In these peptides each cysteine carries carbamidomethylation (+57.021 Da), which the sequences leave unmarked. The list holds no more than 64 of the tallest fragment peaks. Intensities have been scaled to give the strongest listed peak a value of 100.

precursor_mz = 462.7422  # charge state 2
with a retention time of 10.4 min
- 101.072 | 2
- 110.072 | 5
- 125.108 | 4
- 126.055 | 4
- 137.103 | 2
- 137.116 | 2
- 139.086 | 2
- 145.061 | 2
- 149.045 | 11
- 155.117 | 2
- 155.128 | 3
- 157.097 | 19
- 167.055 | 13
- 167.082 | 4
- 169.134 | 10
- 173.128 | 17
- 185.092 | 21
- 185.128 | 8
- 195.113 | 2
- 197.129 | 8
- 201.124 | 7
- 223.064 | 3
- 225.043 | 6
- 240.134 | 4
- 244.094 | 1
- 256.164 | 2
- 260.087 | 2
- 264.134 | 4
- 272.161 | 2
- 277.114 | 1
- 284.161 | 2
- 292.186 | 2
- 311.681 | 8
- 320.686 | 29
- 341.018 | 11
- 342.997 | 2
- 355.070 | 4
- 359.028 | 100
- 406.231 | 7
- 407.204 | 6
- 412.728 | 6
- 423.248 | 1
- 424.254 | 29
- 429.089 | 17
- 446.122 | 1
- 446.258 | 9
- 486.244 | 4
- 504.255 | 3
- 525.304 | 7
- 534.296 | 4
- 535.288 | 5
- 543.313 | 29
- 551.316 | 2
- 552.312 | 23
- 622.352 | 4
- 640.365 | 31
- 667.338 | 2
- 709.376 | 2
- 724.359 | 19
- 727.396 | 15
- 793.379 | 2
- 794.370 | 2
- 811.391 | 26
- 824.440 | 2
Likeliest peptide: LSGDQPAAR[Label:13C(6)15N(4)]
Confidence: 99%
Molecular formula: C31[13C]6H63N9[15N]4O14
Calculated monoisotopic mass: 923.4700 Da
Mass error: -0.2 ppm
Protein: Treacle protein (TCOF1, Q13428)
Species: Homo sapiens
Measured neutral mass: 923.470 Da
Order taken from the database: P6-A7
Fragment ions: y1 = 185.128, y2 = 256.164, y4 = 424.254, y5 = 552.312, y6 = 667.338, y7 = 724.359, y8 = 811.391, b2 = 201.124, y5-NH3 = 535.288, y8-H2O = 793.379, y8-NH3 = 794.370, b3-H2O = 240.134, a2 = 173.128, internal-SGD = 260.087, immonium Q = 101.072

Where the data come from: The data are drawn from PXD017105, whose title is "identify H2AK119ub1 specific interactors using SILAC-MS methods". This one is from Homo sapiens. enzyme=trypsin. The instrument in this experiment was Q Exactive; ions were fragmented by HCD.